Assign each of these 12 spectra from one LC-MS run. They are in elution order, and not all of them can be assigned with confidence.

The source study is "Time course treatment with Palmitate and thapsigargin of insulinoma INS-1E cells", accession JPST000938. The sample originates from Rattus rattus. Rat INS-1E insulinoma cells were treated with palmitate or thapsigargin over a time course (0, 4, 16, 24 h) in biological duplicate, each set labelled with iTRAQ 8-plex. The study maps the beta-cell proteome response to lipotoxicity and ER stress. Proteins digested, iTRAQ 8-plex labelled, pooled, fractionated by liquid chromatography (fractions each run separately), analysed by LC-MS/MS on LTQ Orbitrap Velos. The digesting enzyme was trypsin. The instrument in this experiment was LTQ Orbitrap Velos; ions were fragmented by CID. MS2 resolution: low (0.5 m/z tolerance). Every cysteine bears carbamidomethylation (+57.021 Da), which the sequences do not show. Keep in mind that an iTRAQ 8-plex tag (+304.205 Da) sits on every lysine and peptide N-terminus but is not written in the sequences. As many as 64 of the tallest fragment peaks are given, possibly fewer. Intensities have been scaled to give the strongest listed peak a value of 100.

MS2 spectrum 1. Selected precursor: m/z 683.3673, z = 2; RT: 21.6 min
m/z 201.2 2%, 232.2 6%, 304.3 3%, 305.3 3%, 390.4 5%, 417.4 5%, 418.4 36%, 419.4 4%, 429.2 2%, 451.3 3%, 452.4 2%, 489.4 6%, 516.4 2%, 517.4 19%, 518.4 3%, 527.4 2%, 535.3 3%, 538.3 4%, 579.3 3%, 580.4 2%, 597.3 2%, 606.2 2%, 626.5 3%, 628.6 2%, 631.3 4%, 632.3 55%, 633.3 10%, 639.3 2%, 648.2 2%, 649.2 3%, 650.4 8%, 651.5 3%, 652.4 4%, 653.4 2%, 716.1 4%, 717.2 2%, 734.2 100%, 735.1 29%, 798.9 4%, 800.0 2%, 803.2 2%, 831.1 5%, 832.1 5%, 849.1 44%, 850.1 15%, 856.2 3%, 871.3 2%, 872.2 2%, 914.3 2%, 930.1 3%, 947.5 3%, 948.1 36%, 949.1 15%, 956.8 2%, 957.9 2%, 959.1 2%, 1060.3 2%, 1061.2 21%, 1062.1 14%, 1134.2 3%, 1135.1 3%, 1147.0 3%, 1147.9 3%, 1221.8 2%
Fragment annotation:
y(2) +GR 232.2
y(6) 606.2
y(8) +GA 734.2
y(9) +N(deam) 849.1
y(10) +V 948.1
b(1) +L 418.4
b(2) +V 517.4
b(3) +N(deam) 632.3
a(2) 489.4
b(1) isotope 419.4
b(2) isotope 518.4
b(3) isotope 633.3
y(8) isotope 735.1
y(9) isotope 850.1
y(10) isotope 949.1
Possible identities: {"LVN(deam)GASASEGR": "strong"}

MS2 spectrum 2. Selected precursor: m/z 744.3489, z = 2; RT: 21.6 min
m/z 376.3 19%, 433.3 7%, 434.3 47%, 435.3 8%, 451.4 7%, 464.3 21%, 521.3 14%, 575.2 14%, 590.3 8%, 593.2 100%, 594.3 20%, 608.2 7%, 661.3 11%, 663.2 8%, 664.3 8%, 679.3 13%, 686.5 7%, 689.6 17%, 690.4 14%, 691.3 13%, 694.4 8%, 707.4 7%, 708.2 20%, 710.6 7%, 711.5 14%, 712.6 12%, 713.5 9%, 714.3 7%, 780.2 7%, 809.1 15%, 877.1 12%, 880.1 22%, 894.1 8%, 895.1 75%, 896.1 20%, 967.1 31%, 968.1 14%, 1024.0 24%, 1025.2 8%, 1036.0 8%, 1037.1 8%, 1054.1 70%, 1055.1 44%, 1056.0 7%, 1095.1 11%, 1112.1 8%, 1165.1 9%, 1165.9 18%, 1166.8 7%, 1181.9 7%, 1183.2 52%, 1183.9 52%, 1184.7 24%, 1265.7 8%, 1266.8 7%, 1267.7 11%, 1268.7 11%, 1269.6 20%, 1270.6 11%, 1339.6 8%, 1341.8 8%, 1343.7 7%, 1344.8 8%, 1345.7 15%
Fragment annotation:
y(4) 593.2
y(5) +D 708.2
y(6) +T 809.1
y(7) +A 880.1
y(8) +S 967.1
y(9) +S 1054.1
b(2) +ES 521.3
b(3) +S 608.2
b(4) +A 679.3
b(5) +T 780.2
b(6) +D 895.1
b(7) +E 1024.0
b(8) +A 1095.1
b(3)-H2O 590.3
b(4)-H2O 661.3
b(6)-H2O 877.1
y(4) isotope 594.3
b(6) isotope 896.1
y(8) isotope 968.1
b(7) isotope 1025.2
y(9) isotope 1055.1
Possible identities: {"ESSATDEAW(diox)R": "strong"}

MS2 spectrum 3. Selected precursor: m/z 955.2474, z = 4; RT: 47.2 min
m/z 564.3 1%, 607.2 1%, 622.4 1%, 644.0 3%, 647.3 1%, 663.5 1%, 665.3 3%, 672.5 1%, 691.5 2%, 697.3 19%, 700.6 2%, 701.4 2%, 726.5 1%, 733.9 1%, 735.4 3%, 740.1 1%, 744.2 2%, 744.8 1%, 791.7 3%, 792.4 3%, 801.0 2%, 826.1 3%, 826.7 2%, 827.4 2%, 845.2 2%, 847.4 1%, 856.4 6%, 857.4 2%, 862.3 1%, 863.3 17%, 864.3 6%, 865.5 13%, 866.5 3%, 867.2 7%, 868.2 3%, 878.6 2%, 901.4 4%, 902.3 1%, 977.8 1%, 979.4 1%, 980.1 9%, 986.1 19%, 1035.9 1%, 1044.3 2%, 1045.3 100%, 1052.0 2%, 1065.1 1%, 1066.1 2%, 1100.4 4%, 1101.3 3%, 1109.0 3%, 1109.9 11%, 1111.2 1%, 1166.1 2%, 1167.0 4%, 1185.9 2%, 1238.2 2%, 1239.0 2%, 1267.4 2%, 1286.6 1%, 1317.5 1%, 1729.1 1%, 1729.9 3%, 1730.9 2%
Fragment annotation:
y(15)++ 826.7
y(19)++ 1045.3
y(19)+++ 697.3
y(20)++ +E 1109.9
y(28)+++ 986.1
y(30)+++ +PT 1052.0
b(4) 665.3
b(6) +PT 863.3
b(10)++ 644.0
b(15) 1729.9
b(15)++ 865.5
y(28)-H2O+++ 980.1
b(6) isotope 864.3
b(15) isotope 1730.9
Possible identities: {"TASTPTPPQTGGSLEPQPN(deam)GESPQVAVIIRPDDR": "weak", "TASTPTPPQTGGSLEPQPNGESPQVAVIIRPDDR picked at isotope +1": "very weak", "TASTPTPPQTGGSLEPQPNGESPQ(deam)VAVIIRPDDR": "very weak"}

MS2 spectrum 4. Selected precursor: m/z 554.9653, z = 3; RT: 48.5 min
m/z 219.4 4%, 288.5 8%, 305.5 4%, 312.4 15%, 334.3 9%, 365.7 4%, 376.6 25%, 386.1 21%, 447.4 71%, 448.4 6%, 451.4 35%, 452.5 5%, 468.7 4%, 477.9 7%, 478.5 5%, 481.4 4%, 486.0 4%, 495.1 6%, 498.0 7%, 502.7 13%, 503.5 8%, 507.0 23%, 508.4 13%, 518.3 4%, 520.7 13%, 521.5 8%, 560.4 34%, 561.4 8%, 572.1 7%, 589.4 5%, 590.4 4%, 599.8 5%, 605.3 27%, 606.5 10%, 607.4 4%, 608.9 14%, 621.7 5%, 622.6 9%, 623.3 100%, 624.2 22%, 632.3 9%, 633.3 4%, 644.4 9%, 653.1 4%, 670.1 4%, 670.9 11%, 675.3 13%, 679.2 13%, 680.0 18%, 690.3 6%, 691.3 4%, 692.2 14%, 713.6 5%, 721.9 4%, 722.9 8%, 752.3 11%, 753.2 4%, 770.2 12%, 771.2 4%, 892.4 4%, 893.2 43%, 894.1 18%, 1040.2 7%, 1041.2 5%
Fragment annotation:
y(1) +K 451.4
y(2) +G 508.4
y(3) +D 623.3
y(3)++ 312.4
y(4) +F 770.2
y(4)++ 386.1
y(7)++ +VEW(diox) 608.9
y(8)++ +A 644.4
b(4) 675.3
b(5) +W(diox) 893.2
b(6)++ +F 520.7
y(3)-H2O 605.3
a(3) 518.3
b(5)++ or b(2) 447.4
y(1) isotope 452.5
y(3)-H2O isotope 606.5
y(3) isotope 624.2
y(4) isotope 771.2
b(5) isotope 894.1
Possible identities: {"AAVEW(diox)FDGK": "strong"}

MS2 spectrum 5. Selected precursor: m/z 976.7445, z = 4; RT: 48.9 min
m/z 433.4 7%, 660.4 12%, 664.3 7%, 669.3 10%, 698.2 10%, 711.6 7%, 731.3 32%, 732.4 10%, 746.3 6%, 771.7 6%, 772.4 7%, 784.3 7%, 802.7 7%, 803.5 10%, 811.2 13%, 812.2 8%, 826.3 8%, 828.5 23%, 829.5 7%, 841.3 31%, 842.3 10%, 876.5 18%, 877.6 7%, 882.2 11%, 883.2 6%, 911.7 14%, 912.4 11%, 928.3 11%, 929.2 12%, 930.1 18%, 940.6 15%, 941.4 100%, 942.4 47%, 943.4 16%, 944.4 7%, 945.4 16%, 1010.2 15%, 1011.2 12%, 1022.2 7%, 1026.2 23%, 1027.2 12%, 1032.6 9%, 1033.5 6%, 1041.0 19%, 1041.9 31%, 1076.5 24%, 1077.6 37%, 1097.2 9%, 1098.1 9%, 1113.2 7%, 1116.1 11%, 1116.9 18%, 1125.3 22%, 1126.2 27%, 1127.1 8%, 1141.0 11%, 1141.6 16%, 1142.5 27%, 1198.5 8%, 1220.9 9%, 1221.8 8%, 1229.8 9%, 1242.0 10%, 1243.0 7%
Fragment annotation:
y(2) +W(diox)K 669.3
y(3) +D 784.3
y(4) +G 841.3
y(6) +GQ 1026.2
y(16)++ 1041.9
y(18)++ +EA 1141.6
b(3) +QVQ 660.4
b(4) +A 731.3
b(5) +P 828.5
b(6) +L 941.4
b(5)-NH3 811.2
b(4) isotope 732.4
b(5)-NH3 isotope 812.2
y(4) isotope 842.3
b(6) isotope 942.4
y(6) isotope 1027.2
Possible identities: {"QVQAPLPSPEASLEAQPAQGVM(ox)EQAGQGDW(diox)K": "weak", "QVQAPLPSPEASLEAQP(ox)AQGVMEQAGQGDW(diox)K": "very weak", "QVQAPLP(ox)SPEASLEAQPAQGVMEQAGQGDW(diox)K": "very weak"}

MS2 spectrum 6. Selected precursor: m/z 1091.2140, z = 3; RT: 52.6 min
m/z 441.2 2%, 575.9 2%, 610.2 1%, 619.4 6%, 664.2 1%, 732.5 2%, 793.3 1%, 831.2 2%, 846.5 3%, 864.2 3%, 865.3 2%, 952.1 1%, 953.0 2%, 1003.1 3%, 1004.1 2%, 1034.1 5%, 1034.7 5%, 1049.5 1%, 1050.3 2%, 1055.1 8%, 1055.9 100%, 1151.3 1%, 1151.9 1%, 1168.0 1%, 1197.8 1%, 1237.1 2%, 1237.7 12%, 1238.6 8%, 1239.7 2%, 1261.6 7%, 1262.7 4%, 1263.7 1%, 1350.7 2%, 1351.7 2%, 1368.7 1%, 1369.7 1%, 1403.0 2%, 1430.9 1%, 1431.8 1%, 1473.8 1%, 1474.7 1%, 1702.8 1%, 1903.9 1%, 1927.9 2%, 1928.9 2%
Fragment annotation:
y(11) 1237.7
y(11)++ 619.4
y(13)++ +IL 732.5
y(15)++ +ID 846.5
y(11) isotope 1238.6
Possible identities: {"M(diox)VIEACSLQPDIDILPHGDQTQIGER": "very weak"}

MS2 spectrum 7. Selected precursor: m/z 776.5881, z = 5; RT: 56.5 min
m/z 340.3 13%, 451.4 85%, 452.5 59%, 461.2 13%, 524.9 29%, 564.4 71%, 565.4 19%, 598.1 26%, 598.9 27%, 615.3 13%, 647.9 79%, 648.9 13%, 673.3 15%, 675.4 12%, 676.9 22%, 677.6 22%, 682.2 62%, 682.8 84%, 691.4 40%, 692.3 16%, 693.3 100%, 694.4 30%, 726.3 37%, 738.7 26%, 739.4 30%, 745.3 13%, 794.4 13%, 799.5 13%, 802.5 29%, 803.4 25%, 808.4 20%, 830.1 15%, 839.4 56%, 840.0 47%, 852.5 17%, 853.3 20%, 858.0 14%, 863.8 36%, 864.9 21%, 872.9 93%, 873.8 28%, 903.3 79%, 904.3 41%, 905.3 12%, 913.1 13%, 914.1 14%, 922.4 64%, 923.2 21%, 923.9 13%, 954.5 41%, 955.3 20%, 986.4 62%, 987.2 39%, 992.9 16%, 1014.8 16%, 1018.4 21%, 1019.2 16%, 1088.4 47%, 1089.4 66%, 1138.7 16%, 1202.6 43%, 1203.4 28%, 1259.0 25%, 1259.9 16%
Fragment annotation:
y(1) +K 451.4
y(2) +I 564.4
y(3) +E 693.3
y(5) +PI 903.3
y(12)++ 852.5
y(14)++ +GM(ox) 954.5
y(15)++ +Q 1018.4
b(7)++ 524.9
b(9)++ +FV 647.9
b(10)++ +S 691.4
b(12)++ +FS 808.4
b(13)++ +E 872.9
b(14)++ +V 922.4
b(15)++ +Q 986.4
b(16)++ +G 1014.8
b(17)++ +M(ox) 1088.4
b(19)++ +VQ 1202.6
b(20)++ +L 1259.0
y(3)-H2O 675.4
y(2) isotope 565.4
y(3) isotope 694.4
y(5) isotope 904.3
Possible identities: {"HGFETGDFVSFSEVQGM(ox)VQLN(deam)GCQPIEIK": "moderate", "HGFETGDFVSFSEVQGM(ox)VQ(deam)LNGCQPIEIK": "very weak"}

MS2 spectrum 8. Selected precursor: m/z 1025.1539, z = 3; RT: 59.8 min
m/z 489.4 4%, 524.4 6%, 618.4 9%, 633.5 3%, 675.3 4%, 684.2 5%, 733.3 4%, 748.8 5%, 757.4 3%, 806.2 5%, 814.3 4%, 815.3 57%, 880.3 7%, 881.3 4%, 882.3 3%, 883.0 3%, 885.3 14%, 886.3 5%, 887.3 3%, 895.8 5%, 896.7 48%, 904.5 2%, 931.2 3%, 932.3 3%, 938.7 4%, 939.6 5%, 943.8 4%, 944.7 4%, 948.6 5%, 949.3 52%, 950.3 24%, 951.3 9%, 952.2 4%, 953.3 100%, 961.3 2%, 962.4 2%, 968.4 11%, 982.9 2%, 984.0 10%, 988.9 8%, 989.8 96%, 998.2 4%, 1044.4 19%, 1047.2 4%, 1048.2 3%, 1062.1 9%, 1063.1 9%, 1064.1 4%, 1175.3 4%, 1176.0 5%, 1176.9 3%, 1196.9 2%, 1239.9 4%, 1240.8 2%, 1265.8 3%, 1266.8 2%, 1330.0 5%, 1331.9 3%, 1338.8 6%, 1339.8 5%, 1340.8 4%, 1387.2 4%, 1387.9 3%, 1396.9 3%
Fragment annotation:
y(4) 489.4
y(5) +E 618.4
y(6) +D 733.3
b(11)++ 815.3
b(12)++ +Y 896.7
b(13)++ +I 953.3
Possible identities: {"QITREDFATFDYILCM(diox)DESNLR": "strong"}

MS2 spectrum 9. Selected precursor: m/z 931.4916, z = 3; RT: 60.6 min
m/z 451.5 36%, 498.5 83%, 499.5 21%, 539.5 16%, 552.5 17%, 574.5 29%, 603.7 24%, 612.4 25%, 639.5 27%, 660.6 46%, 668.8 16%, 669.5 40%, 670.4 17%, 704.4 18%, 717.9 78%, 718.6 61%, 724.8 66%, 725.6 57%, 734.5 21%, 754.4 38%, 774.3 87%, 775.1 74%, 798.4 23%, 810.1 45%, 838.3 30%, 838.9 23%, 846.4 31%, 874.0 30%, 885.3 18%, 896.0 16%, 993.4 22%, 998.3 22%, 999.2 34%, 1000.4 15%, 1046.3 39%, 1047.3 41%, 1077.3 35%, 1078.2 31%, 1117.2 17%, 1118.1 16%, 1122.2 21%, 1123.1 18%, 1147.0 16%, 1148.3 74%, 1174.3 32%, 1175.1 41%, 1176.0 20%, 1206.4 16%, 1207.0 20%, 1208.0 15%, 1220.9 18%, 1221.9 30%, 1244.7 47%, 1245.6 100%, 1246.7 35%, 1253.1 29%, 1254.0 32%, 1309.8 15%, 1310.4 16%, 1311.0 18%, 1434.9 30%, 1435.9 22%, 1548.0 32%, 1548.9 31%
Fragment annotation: nothing assigned
Possible identities: no reliable match

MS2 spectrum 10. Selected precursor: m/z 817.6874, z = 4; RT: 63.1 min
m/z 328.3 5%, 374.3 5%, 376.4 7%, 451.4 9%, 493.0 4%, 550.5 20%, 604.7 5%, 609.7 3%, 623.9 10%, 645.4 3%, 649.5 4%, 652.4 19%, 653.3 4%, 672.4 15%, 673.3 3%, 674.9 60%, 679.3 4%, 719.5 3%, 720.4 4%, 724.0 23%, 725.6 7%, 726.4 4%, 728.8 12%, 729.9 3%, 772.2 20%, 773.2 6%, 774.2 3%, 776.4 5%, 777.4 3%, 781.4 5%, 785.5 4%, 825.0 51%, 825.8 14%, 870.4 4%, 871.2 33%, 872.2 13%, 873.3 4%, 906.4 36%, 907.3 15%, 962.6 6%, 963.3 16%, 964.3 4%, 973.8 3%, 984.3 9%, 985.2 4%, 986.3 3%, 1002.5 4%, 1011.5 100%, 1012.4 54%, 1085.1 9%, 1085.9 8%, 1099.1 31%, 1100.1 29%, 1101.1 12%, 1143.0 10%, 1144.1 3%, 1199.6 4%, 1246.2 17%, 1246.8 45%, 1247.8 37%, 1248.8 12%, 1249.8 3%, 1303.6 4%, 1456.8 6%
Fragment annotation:
y(1) +K 451.4
y(3) +EV 679.3
y(5) +FH 963.3
y(8) +PQD 1303.6
y(8)++ 652.4
y(10)++ +TF 776.4
y(11)++ +P 825.0
y(12)++ +Y 906.4
y(14)++ +PL 1011.5
y(14)+++ 674.9
y(15)++ +F 1085.1
y(16)++ +D 1143.0
b(5) 772.2
b(6) +V 871.2
b(7) +L 984.3
b(8) +D 1099.1
b(9) +F 1246.2
b(9)++ 623.9
b(10)++ +P 672.4
b(11) +L 1456.8
b(11)++ 728.8
y(14)-H2O++ 1002.5
b(15)-H2O++ 973.8
b(5) isotope 773.2
b(6) isotope 872.2
y(5) isotope 964.3
b(7) isotope 985.2
Possible identities: {"AED(-h2o)GIVLDFPLYPTFPQDFHEVK": "moderate", "AE(-h2o)DGIVLDFPLYPTFPQDFHEVK": "very weak"}

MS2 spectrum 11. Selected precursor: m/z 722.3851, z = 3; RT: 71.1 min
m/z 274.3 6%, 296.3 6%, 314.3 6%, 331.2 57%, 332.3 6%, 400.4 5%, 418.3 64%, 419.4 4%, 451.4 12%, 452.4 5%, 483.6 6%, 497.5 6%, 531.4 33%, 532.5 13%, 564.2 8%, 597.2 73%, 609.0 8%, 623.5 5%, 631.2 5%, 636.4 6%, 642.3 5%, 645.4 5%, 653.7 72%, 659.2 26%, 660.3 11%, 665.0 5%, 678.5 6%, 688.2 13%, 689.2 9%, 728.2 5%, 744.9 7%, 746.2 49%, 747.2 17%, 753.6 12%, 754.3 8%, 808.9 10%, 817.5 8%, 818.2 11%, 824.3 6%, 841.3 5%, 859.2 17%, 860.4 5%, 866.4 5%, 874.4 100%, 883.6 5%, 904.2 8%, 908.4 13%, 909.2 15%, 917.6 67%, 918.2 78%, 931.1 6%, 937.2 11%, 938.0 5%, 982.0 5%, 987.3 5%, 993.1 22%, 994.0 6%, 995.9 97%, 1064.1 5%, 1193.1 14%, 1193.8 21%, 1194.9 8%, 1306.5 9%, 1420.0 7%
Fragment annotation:
y(3) +GVR 331.2
y(4) +S 418.3
y(5) +L 531.4
y(6) +Q 659.2
y(7) +S 746.2
y(8) +L 859.2
y(16)++ 866.4
b(6) 993.1
b(8)++ +AE 597.2
b(9) +L 1306.5
b(9)++ 653.7
b(11)++ +LS 753.6
b(12)++ +Q 818.2
b(13)++ +L 874.4
b(14)++ +S 918.2
b(16)++ +GV 995.9
y(6)-NH3 642.3
y(7)-H2O 728.2
y(8)-H2O 841.3
b(11)-H2O++ 744.9
b(12)-H2O++ 808.9
b(15)-H2O++ 937.2
y(4) isotope 419.4
y(5) isotope 532.5
y(6) isotope 660.3
y(7) isotope 747.2
y(8) isotope 860.4
b(6) isotope 994.0
Possible identities: {"EAM(ox)DP(ox)IAELLSQLSGVR": "moderate"}

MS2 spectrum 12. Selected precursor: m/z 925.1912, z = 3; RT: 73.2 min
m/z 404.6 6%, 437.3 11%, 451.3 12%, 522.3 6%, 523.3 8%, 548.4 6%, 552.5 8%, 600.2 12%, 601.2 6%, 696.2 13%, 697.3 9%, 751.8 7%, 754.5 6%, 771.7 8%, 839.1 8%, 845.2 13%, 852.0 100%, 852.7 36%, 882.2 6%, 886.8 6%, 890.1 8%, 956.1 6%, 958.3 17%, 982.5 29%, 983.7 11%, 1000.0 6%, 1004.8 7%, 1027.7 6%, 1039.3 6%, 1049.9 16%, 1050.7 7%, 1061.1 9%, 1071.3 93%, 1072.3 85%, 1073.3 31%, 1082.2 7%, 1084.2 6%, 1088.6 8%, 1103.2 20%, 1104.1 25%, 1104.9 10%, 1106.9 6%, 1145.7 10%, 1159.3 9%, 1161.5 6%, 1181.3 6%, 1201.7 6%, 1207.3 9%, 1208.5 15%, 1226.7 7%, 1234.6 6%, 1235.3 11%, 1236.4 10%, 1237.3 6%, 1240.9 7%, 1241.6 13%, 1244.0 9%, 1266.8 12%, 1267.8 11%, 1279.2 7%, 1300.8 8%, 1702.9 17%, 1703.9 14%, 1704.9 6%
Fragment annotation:
y(1) +K 451.3
y(8) 1266.8
b(4) 1049.9
y(2)-NH3 548.4
y(8) isotope 1267.8
Possible identities: {"PKSQSAEAVSELRSENK picked at isotope +1": "very weak", "DDFVLDSEYLVTLLVVVPK picked at isotope +1": "very weak"}